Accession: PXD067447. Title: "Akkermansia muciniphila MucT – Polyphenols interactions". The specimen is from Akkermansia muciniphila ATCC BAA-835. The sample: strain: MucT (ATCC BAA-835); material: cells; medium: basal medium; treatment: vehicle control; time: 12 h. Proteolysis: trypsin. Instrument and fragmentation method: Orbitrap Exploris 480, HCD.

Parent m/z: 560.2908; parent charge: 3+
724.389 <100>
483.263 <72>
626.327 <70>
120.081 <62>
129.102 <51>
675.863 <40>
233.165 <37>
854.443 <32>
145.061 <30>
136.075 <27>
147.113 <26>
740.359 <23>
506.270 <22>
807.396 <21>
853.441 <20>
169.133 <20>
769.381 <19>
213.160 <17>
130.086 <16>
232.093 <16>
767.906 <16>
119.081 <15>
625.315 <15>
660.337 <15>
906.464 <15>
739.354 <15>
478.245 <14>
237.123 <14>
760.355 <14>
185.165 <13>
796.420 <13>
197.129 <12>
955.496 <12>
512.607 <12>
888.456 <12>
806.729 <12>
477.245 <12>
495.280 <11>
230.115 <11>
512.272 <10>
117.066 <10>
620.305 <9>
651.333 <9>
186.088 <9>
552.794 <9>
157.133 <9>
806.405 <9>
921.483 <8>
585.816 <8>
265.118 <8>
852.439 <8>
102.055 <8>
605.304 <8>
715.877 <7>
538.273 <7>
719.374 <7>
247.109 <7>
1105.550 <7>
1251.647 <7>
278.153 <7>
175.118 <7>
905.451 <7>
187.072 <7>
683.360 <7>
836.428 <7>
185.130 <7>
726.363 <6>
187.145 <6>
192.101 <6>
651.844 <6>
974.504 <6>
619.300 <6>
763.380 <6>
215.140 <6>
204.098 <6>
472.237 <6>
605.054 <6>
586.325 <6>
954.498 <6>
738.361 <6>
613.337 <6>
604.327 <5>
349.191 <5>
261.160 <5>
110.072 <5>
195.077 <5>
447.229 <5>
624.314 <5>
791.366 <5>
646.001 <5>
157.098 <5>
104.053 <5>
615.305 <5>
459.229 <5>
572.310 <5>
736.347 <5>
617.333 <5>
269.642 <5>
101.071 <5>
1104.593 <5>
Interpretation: SGSPVFDKLRNEAMK (99%)
Elemental formula: C72H119N21O23S; Calculated mass: 1677.8508 Da; Mass error: -0.2 ppm; Share of listed intensity explained: 45%; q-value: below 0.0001; Protein: Thioredoxin family protein (Amuc_0852, B2UQF0); Protein positions: 45-59; Measured neutral mass: 1677.851 Da; Order not fixed by the main ion series: K8-E12
Peak annotations:
102.055: imm(E)
104.053: imm(M)
117.066: a2
120.081: imm(F)
129.102: y1-H2O
130.086: y1-NH3
145.061: b2
147.113: y1
204.098: a3
232.093: b3
278.153: y2
349.191: y3
483.263: y12 3+
495.280: y8 2+
512.272: y13 3+
512.607: y13 3+ M+1
552.794: y9 2+
626.327: y10 2+
675.863: y11 2+
715.877: y12-NH3 2+
724.389: y12 2+
767.906: y13 2+
796.420: y14 2+
1251.647: y10